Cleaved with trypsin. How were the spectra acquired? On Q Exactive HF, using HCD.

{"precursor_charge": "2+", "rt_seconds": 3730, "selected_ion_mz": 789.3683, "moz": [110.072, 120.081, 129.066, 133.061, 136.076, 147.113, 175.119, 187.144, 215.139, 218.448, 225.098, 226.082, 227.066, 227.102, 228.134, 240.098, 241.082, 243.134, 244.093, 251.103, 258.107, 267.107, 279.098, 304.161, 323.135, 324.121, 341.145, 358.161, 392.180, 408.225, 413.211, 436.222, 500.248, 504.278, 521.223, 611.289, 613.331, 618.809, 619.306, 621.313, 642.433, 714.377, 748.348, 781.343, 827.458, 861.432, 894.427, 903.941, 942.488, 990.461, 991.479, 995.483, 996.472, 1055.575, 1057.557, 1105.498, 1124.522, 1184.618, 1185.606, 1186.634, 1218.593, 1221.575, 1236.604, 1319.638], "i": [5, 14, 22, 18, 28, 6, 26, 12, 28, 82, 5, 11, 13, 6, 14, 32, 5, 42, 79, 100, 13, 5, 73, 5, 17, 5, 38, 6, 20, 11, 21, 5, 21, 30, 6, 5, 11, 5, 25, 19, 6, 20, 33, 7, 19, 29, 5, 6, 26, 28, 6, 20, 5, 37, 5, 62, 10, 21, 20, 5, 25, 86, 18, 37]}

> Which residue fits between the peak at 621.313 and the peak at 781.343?
For a gap of 160.030, the match is cysteine (C) with carbamidomethylation, with residue mass 160.031.

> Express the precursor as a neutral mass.
It comes to 1576.722 Da, via (m/z − 1.00728) × 2.

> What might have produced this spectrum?
DQIPETLC(+57.02)PWYR
ID confidence: fairly high, 90%

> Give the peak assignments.
136.076 (Imm-Y), 175.119 (y1), 226.082 (b2-18), 227.066 (b2-17), 244.093 (b2), 436.222 (b4-18), 611.289 (y9^2), 621.313 (y4), 781.343 (y5), 894.427 (y6), 995.483 (y7), 1124.522 (y8), 1221.575 (y9)
Likely also present: DYLELDLTLSHEK (2+, m/z 788.39): 147.113 (y1), 279.098 (b2), 392.180 (b3), 500.248 (y4), 521.223 (b4), 613.331 (y5), 714.377 (y6), 827.458 (y7), 942.488 (y8), 1055.575 (y9), 1184.618 (y10)